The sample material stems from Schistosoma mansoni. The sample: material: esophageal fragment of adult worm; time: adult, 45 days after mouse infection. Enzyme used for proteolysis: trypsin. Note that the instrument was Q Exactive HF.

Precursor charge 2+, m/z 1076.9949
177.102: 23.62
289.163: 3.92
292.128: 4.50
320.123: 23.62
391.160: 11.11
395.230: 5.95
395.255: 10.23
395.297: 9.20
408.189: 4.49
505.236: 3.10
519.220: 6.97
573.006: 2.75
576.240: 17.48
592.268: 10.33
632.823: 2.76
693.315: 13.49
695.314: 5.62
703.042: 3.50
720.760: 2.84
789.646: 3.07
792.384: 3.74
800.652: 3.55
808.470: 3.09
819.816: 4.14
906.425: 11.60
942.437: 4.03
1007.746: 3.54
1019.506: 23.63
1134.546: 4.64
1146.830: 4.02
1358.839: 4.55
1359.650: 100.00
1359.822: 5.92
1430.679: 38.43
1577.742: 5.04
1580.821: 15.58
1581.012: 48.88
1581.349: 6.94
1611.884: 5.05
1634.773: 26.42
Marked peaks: a1 at 177.10 | y2 at 289.16 | a2 at 292.13 | b2 at 320.12 | b3 at 391.16 | y4 at 505.24 | b4 at 519.22 | b5 at 576.24 | y5 at 592.27 | y6 at 693.32 | y7 at 792.38 | y8 at 906.43 | y9 at 1019.51 | y10 at 1134.55 | y12 at 1359.65 | y13 at 1430.68 | y14 at 1577.74 | y15 at 1634.77
Proposed peptide: [Carbamidomethyl]-FDAQGFAPQDINVTSSENR (leaning, 70%)
Observed mass: 2151.975 Da